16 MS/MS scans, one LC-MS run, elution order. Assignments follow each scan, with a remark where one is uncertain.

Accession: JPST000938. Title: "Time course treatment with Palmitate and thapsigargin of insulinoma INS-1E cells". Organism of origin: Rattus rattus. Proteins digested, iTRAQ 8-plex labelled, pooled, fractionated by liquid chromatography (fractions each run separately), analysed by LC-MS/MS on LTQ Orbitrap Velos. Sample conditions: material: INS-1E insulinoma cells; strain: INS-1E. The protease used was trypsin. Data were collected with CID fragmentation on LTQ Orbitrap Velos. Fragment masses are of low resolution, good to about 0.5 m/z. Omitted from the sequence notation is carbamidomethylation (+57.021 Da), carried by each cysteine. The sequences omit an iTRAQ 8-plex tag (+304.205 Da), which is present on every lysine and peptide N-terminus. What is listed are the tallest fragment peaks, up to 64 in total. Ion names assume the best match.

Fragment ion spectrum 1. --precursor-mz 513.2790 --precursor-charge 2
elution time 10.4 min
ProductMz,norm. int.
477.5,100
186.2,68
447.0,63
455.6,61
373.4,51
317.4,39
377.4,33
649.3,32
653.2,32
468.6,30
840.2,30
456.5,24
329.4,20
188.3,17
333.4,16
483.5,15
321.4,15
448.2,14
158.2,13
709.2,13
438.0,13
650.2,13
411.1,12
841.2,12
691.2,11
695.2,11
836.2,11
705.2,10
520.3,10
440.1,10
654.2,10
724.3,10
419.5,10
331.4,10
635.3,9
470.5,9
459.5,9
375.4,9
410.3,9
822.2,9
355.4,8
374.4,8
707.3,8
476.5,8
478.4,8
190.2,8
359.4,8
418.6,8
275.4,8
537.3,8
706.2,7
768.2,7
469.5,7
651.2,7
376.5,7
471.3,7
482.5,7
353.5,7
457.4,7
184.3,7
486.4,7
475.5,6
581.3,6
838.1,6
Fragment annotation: none made
Assignment: none found

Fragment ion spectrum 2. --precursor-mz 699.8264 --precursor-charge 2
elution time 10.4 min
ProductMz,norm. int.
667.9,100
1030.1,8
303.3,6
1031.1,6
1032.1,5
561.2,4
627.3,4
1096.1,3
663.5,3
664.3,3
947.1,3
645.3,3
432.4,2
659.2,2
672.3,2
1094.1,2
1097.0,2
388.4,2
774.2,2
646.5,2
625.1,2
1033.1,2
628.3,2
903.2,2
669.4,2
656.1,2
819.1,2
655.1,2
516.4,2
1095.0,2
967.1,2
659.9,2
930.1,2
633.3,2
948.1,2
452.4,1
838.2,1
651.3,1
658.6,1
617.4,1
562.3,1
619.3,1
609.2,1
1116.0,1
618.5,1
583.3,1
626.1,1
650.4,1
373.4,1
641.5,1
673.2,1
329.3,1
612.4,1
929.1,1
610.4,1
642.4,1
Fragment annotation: y2 +QR (303.3), y3 +E (432.4), y4 +E (561.2), y5-H2O (672.3), y5-H2O M+1 (673.2)
Assignment: M[+15.9949]QEEEEQR
Confidence: 0.90
Chemical formula: C48[13C]7H91N16[15N]O23S; Share of listed intensity explained: 8%

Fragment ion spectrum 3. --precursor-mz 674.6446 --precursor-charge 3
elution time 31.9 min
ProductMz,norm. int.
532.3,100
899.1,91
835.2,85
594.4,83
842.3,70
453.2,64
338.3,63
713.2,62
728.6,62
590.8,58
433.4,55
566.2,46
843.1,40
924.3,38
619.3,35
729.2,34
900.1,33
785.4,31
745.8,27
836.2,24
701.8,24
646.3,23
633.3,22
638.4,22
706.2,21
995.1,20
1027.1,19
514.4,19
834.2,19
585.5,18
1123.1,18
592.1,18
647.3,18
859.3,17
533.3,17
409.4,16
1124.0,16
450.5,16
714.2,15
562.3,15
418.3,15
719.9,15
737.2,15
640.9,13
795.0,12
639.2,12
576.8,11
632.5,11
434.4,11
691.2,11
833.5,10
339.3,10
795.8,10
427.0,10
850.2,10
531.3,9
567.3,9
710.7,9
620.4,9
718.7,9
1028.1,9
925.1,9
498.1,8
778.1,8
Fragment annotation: y2 +YR (338.3), y3 +D (453.2), y4 +L (566.2), y5 +M[+15.9949] (713.2), y6 +E (842.3), y7 +G (899.1), y7++ (450.5), y9++ +CQ (594.4), y12++ +SSE (745.8), b1 +Q (433.4), b2 +V (532.3), b3 +S (619.3), b4 +S (706.2), b5 +E (835.2), b7++ +CQ (562.3), b8++ +G (590.8), b10++ +EM[+15.9949] (728.6), b11++ +L (785.4), b13++ +DY (924.3), b9-H2O++ (646.3), b10-H2O++ (719.9), y8++ or b2-H2O (514.4), b1 M+1 (434.4), b2 M+1 (533.3), y4 M+1 (567.3), b3 M+1 (620.4), y5 M+1 (714.2), b5 M+1 (836.2), y6 M+1 (843.1), y7 M+1 (900.1)
Assignment: QVSSECQGEM[+15.9949]LDYR
Confidence: 0.99
Chemical formula: C75[13C]7H132N23[15N]O31S2; Share of listed intensity explained: 72%

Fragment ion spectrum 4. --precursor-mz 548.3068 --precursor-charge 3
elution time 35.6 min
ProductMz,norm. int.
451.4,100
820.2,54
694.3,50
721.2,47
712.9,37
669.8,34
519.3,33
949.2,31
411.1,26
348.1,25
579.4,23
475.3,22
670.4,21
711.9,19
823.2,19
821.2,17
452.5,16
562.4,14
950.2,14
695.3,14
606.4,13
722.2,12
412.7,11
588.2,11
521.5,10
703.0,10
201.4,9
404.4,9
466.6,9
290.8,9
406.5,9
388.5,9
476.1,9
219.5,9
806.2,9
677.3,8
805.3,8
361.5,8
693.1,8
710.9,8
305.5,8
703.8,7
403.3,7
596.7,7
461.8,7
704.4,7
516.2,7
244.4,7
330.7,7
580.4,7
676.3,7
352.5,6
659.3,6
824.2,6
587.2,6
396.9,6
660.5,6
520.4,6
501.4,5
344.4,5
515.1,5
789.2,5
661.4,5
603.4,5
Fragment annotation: y1 +K (451.4), y2 +Q (579.4), y3 +D (694.3), y4 +E (823.2), y4++ (412.7), y5++ +V (461.8), b3 +TLS (606.4), b4 +D (721.2), b5 +V (820.2), b5++ (411.1), b6 +E (949.2), b6++ (475.3), b8++ +DQ (596.7), y3-H2O (676.3), y3-NH3 (677.3), y6++ or b2 (519.3), y1 M+1 (452.5), y2 M+1 (580.4), y3 M+1 (695.3), b4 M+1 (722.2), b5 M+1 (821.2), y4 M+1 (824.2), b6 M+1 (950.2)
Assignment: TLSDVEDQK
Confidence: 0.99
Chemical formula: C56[13C]14H119N17[15N]2O25; Share of listed intensity explained: 57%

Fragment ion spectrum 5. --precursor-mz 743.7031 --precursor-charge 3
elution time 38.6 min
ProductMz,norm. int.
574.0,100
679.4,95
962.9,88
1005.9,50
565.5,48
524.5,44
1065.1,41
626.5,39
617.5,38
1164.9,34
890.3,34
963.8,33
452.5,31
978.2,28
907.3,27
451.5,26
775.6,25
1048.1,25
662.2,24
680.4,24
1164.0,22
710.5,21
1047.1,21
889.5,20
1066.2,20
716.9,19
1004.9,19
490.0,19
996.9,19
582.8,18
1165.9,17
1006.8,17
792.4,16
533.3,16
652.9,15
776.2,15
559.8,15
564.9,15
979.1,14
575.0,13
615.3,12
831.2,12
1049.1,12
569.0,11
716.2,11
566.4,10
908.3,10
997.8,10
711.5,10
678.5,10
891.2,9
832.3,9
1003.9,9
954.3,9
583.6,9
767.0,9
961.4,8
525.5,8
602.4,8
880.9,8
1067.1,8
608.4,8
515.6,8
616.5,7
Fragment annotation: y2 +NK (565.5), y3 +N (679.4), y4 +L (792.4), y5 +D (907.3), b1 +M[+15.9949] (452.5), b2 +Y (615.3), b3 +T (716.2), b4 +D (831.2), b13++ (890.3), b9-H2O++ (652.9), b10-H2O++ (710.5), b11-H2O++ (767.0), y6++ or b5++ (490.0), y7++ or b6++ (533.3), b7-H2O++ or y8-H2O++ (574.0), y8++ or b7++ (582.8), b8-H2O++ or y9-H2O++ (617.5), y9++ or b8++ (626.5), y13++ or y5-H2O (889.5), y2 M+1 (566.4), y3 M+1 (680.4), y5 M+1 (908.3)
Assignment: M[+15.9949]YTDM[+15.9949]SVSADLNNK
Confidence: 0.99
Chemical formula: C79[13C]14H153N23[15N]2O33S2; Share of listed intensity explained: 44%

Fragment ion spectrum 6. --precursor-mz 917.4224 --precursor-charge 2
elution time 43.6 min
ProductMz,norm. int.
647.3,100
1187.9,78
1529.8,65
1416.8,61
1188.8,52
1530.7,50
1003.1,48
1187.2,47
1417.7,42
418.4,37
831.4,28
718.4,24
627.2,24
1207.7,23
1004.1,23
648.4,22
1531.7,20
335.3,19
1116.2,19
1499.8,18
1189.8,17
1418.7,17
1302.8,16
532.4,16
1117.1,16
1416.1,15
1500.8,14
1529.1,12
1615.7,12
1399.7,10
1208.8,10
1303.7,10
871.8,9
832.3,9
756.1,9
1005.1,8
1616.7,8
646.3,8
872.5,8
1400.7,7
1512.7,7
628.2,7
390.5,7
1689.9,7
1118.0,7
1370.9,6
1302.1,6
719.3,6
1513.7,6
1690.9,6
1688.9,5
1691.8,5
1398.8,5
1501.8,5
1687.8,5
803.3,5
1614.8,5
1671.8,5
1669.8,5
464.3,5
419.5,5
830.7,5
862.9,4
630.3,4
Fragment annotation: y2 +CR (335.3), y3 +E (464.3), y4 +Y (627.2), y5 +E (756.1), y7 +SC (1003.1), y8 +L (1116.2), y9 +A (1187.9), y10 +D (1302.8), y11 +N (1416.8), b1 +I (418.4), b2 +N (532.4), b3 +D (647.3), b4 +A (718.4), b5 +L (831.4), b8 +SCE (1207.7), b9 +Y (1370.9), b10 +E (1499.8), y11-H2O (1398.8), y11-NH3 (1399.7), b3-NH3 (630.3), a1 (390.5), b1 M+1 (419.5), y4 M+1 (628.2), b3 M+1 (648.4), b4 M+1 (719.3), b5 M+1 (832.3), y7 M+1 (1004.1), y8 M+1 (1117.1), y9 M+1 (1188.8), b8 M+1 (1208.8), y10 M+1 (1303.7), y11-NH3 M+1 (1400.7), y11 M+1 (1417.7), b10 M+1 (1500.8)
Assignment: INDALSCEYECR
Confidence: 0.99
Chemical formula: C68[13C]7H120N21[15N]O27S2; Share of listed intensity explained: 67%

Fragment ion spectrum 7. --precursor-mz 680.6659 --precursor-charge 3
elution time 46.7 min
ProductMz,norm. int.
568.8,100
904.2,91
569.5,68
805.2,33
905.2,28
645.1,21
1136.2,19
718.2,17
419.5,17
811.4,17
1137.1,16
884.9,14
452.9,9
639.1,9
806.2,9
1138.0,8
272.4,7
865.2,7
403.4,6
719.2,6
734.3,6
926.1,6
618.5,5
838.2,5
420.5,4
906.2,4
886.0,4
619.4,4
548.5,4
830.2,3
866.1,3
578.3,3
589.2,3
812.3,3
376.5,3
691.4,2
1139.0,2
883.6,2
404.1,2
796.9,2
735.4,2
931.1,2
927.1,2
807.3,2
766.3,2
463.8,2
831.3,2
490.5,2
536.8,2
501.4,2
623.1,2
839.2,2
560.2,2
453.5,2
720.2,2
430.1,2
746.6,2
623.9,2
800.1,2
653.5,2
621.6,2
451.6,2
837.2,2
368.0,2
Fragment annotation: y7 (926.1), y9 +PL (1136.2), y9++ (568.8), b4 (734.3), b5 +A (805.2), b6 +V (904.2), b6++ (452.9), b12++ (811.4), b13++ +F (884.9), y11-H2O++ or y11-NH3++ (645.1), b4 M+1 (735.4), b5 M+1 (806.2), b6 M+1 (905.2), y7 M+1 (927.1), y9 M+1 (1137.1)
Assignment: ANEDAVPLCM[+15.9949]AEFPR
Confidence: 0.99
Chemical formula: C80[13C]7H138N23[15N]O28S2; Share of listed intensity explained: 61%

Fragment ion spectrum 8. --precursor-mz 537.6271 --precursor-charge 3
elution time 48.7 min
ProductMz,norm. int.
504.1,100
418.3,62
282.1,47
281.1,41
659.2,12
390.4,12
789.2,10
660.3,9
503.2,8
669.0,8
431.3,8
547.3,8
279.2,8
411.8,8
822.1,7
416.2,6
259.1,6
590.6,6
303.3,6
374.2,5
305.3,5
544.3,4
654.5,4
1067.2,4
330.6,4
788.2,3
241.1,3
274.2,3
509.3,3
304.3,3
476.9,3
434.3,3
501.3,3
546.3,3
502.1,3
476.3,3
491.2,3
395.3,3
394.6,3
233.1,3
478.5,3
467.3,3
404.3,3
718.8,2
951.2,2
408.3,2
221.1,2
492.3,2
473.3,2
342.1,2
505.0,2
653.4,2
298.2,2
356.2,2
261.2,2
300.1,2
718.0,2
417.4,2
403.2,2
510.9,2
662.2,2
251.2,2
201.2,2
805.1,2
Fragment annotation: y2 +QR (303.3), y3 +Q (431.3), y4 +L (544.3), y5 +D (659.2), y6++ +Y (411.8), y7 +E (951.2), y7++ (476.3), b1 +E (434.3), b2 +L (547.3), b4 +LE (789.2), b9++ (718.8)
Assignment: ELLEYDLQQR
Confidence: 0.90
Chemical formula: C64[13C]7H115N18[15N]O23; Share of listed intensity explained: 13%

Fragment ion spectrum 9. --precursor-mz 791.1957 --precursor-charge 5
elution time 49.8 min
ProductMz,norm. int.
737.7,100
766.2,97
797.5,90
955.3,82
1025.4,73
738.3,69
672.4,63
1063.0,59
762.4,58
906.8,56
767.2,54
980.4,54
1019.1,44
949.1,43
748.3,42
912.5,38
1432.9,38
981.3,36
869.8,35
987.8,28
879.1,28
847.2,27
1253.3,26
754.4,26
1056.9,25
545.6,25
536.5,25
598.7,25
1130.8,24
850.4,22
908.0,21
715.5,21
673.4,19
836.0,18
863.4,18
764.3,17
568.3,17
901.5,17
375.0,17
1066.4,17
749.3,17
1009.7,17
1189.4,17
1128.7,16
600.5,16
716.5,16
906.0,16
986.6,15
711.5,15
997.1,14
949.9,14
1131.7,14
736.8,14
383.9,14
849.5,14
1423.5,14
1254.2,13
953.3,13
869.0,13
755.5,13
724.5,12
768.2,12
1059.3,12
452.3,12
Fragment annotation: y6 (568.3), y8 +PT (766.2), y8++ (383.9), y11++ +PLL (545.6), y14++ +TEQ (724.5), y19++ (997.1), b1 +M[+15.9949] (452.3), b4 +QPS (764.3), b6++ +KF (672.4), b11++ (906.8), b12++ +F (980.4), b17++ (1253.3), y8 M+1 (767.2)
Assignment: M[+15.9949]QPSKFPEEGGFGDEDETEQPLLPTPGAAPR
Confidence: 0.99
Chemical formula: C159[13C]14H267N43[15N]2O58S; Share of listed intensity explained: 24%

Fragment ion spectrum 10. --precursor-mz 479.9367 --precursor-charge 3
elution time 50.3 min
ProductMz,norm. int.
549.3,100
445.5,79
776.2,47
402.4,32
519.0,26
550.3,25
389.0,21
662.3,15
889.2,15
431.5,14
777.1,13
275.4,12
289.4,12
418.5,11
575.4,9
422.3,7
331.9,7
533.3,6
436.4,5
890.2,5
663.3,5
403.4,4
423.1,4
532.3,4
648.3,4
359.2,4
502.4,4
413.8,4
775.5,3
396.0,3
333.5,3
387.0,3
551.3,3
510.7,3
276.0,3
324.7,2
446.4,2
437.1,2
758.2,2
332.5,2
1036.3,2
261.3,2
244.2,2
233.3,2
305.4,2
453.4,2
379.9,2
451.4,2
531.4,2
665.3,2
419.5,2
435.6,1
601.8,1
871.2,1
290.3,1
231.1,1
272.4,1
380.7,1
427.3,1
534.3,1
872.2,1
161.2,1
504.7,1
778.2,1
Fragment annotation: y2 +NR (289.4), y3 +L (402.4), y4 +F (549.3), y4++ (275.4), y5 +I (662.3), y5++ (331.9), y6++ +Q (396.0), y8++ +DD (510.7), b1 +L (418.5), b2 +D (533.3), b3 +D (648.3), b4 +Q (776.2), b4++ (389.0), b5 +I (889.2), b5++ (445.5), b6++ +F (519.0), b7++ +L (575.4), y4-NH3 (532.3), b5-H2O++ (436.4), y3 M+1 (403.4), b1 M+1 (419.5), b2 M+1 (534.3), y4 M+1 (550.3), y5 M+1 (663.3), b4 M+1 (777.1), b5 M+1 (890.2)
Assignment: LDDQIFLNR
Confidence: 0.99
Chemical formula: C57[13C]7H104N17[15N]O19; Share of listed intensity explained: 83%

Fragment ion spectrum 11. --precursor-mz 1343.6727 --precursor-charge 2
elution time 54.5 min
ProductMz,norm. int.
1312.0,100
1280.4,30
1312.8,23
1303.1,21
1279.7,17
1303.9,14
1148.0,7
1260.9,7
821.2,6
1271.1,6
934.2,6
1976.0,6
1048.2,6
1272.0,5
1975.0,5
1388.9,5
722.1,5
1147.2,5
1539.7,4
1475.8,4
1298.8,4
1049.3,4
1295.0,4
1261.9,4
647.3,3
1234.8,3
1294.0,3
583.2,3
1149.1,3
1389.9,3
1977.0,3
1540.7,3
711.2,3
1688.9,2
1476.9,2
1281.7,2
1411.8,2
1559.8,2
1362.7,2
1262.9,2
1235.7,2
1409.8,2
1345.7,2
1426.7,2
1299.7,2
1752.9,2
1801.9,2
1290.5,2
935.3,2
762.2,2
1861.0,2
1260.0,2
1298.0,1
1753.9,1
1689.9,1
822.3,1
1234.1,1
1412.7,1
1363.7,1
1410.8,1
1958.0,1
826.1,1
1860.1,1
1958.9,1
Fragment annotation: y5 (711.2), y13 (1539.7), y20++ (1148.0), b5 (821.2), b9 (1260.9), b10 +Q (1388.9), b12 +GN (1559.8), b15 +TTV (1861.0), b5 M+1 (822.3), b9 M+1 (1261.9), b10 M+1 (1389.9), y13 M+1 (1540.7)
Assignment: SSNEVLNVIQGNTTVDELM[+15.9949]M[+15.9949]R
Confidence: 0.99
Chemical formula: C103[13C]7H188N31[15N]O41S2; Share of listed intensity explained: 12%

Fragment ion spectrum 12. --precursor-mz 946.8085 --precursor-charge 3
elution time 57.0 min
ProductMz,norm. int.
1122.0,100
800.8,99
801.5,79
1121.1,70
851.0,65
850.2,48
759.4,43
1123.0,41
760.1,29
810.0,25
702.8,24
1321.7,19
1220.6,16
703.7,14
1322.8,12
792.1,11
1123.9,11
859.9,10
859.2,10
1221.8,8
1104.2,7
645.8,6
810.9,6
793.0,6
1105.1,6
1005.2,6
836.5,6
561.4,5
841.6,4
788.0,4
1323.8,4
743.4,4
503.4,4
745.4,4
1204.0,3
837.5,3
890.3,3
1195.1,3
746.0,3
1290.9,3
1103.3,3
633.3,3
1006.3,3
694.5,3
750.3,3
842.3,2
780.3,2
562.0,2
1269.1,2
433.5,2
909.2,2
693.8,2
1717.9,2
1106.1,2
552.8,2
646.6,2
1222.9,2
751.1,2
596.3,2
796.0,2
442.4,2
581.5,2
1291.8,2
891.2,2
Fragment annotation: y5 (633.3), y6 +F (780.3), y7 +E (909.2), y9 +PD (1121.1), y9++ (561.4), y10 +V (1220.6), y11 +T (1321.7), b4 (743.4), b5 +F (890.3), b6 +D (1005.2), b6++ (503.4), b7++ +V (552.8), b9++ +GE (645.8), b10++ +N (702.8), b11++ +L (759.4), b12++ +T (810.0), b13 +V (1717.9), b13++ (859.9), b11-H2O++ (750.3), b12-H2O++ (800.8), b13-H2O++ (850.2), b5 M+1 (891.2), y10 M+1 (1221.8), y11 M+1 (1322.8)
Assignment: HSTIFDVGENLTVPDEFTVEER
Confidence: 0.99
Chemical formula: C118[13C]7H192N31[15N]O43; Share of listed intensity explained: 48%

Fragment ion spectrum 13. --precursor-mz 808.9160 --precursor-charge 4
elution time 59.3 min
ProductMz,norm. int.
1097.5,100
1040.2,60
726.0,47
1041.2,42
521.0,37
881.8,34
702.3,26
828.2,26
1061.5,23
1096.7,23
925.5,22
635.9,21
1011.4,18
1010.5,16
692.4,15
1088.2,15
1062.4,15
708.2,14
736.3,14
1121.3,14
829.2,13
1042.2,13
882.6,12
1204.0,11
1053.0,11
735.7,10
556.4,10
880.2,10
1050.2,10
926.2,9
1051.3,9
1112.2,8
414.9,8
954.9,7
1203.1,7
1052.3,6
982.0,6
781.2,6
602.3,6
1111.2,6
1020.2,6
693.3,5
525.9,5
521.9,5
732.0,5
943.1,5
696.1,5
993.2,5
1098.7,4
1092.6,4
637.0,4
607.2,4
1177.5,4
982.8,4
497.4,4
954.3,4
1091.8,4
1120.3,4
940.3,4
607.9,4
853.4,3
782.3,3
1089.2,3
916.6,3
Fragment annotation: y6 (602.3), y8 +PE (828.2), y10 +PD (1040.2), y10++ (521.0), y11++ +A (556.4), y14++ +HIT (732.0), y17++ +DAG (853.4), y18++ +G (881.8), y20++ +LS (982.0), y21++ +G (1010.5), b9++ (635.9), b10++ +L (692.4), b17++ (1011.4), b18++ +T (1061.5), b19++ +A (1097.5), b21++ +PD (1203.1), b19-H2O++ (1088.2), y19++ or y9-H2O (925.5), y8 M+1 (829.2), y10 M+1 (1041.2)
Assignment: IYAEVLGYGLSGDAGHITAPDPEGEGALR
Confidence: 0.99
Chemical formula: C136[13C]7H222N37[15N]O47; Share of listed intensity explained: 56%

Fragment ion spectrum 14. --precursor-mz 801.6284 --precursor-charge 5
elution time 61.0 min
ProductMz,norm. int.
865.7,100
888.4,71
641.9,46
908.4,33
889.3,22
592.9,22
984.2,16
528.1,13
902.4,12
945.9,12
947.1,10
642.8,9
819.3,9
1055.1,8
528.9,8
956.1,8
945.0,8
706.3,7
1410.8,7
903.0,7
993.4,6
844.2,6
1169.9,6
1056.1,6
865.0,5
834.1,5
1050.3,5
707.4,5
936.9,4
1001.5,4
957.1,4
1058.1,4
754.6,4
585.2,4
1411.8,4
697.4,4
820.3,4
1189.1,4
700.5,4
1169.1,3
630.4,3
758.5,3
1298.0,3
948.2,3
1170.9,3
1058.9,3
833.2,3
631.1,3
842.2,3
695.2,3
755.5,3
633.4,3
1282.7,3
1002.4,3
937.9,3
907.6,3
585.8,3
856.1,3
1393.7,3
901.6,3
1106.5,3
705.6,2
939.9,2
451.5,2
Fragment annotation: y10++ (888.4), y13++ +LLL (1058.1), y18+++ (865.7), y19+++ +Q (908.4), y21+++ +NI (984.2), b4 (842.2), b6++ +NV (528.1), b8++ +NI (641.9), y19-H2O+++ (902.4), b14++ or y20+++ (945.9), y23+++ or b6 (1055.1)
Assignment: DDCFNVNIQPPVGELLLPVAM[+15.9949]SEKDFK
Confidence: 0.99
Chemical formula: C158[13C]21H287N42[15N]3O53S2; Share of listed intensity explained: 54%

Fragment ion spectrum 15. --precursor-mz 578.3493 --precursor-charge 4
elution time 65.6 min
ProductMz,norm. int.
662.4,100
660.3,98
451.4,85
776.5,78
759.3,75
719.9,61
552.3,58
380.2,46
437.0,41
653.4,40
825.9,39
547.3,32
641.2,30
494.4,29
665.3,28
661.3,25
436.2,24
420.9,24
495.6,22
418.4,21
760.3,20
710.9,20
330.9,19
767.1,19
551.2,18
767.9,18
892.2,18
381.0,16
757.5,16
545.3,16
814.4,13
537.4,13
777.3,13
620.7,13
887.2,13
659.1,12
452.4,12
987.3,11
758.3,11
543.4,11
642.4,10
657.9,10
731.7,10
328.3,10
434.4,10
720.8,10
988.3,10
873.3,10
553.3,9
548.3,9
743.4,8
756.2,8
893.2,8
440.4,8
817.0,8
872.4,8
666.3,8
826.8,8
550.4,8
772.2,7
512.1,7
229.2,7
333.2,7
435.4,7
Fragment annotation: y1 +K (451.4), y2 +T (552.3), y3 +L (665.3), y3++ (333.2), y5++ +TI (440.4), y9++ (662.4), y10++ +D (719.9), y11++ +L (776.5), y12++ +V (825.9), b2 +EL (547.3), b3 +L (660.3), b4 +V (759.3), b5 +L (872.4), b11++ (767.1), y12-H2O++ (817.0), y1 M+1 (452.4), b2 M+1 (548.3), y2 M+1 (553.3), b3 M+1 (661.3), y3 M+1 (666.3), b4 M+1 (760.3)
Assignment: ELLVLDPEAFTILTK
Confidence: 0.99
Chemical formula: C94[13C]14H180N22[15N]2O30; Share of listed intensity explained: 54%

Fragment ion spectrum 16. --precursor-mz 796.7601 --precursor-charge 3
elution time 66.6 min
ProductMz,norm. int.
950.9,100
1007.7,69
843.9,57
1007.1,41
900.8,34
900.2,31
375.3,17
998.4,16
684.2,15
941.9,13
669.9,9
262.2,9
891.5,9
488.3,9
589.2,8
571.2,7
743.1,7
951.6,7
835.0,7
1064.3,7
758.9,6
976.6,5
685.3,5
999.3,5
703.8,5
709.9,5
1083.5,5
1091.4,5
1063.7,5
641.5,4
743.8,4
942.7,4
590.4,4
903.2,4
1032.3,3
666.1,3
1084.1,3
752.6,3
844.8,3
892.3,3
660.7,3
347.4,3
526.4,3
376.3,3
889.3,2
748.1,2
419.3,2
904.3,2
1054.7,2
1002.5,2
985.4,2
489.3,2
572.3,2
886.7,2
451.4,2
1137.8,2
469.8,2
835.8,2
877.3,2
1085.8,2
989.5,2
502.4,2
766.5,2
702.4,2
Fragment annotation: none made
Assignment: none found